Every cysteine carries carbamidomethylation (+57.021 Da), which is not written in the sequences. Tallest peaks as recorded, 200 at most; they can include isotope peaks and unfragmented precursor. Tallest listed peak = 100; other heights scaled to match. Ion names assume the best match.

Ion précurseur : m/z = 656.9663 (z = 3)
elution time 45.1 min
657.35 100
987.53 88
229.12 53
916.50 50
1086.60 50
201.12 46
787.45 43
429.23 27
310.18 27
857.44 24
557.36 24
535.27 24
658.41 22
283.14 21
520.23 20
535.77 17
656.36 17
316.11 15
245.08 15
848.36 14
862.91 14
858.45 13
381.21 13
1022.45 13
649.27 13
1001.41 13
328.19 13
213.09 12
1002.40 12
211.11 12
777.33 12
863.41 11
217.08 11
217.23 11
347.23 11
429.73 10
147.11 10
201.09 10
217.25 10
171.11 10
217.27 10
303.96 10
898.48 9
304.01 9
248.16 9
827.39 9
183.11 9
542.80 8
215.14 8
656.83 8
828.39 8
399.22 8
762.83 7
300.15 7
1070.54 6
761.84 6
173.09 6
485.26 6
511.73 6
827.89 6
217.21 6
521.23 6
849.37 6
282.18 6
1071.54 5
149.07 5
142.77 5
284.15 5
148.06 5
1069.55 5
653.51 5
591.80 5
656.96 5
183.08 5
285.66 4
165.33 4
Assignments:
mz,ion
520.23,y4
649.27,y5
777.33,y6
848.36,y7
827.39,y15^2+
862.91,y16^2+
245.08,b2
316.11,b3
1022.45,b10
511.73,b10^2+
761.84,y14-H2O^2+
217.08,a2
656.96,parent^3+
521.23,y4 M+1
827.89,y15^2+ M+1
849.37,y7 M+1
863.41,y16^2+ M+1
Assignment: N[+0.9840]EAIQAAHDAVAQEGQCR
Match probability: 90%
Molecular formula: C78H125N27O31S | Precursor mass error: +0.8 ppm | Share of listed intensity explained: 15% | Bond coverage: 7 of 17 | Order not fixed by the main ion series: N1-E2, I4-A10, G15-R18

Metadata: Sample source (organism): Bos taurus. Experimental condition: material: hypothalamic arcuate nucleus. Protease: trypsin. Instrument: Q Exactive HF; fragmentation: HCD.